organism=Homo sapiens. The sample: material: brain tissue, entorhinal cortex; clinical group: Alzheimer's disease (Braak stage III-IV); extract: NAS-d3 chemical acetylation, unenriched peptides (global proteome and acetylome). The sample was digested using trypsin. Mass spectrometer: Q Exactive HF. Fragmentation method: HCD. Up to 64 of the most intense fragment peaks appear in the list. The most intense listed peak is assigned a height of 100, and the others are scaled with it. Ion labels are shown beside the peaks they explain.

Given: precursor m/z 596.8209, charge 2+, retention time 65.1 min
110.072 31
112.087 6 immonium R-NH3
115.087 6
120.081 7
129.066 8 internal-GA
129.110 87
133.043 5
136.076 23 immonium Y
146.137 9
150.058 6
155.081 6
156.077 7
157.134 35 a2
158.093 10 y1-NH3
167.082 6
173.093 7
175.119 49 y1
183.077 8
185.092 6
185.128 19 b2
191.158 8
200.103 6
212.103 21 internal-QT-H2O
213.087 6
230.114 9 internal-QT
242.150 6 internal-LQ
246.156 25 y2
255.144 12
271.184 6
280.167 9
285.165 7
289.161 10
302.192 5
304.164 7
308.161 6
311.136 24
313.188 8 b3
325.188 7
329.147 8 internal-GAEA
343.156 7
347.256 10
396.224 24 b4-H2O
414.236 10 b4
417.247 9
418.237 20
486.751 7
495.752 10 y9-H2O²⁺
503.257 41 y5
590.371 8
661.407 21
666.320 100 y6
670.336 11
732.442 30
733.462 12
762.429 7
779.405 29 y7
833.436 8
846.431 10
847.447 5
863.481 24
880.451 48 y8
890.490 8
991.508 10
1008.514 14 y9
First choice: ALQTIYGAEAR, 99%
Mods: none
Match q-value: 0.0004
Taxon: Homo sapiens
Precursor neutral mass: 1191.627 Da
Stretches of unproven order: A1-L2, G7-E9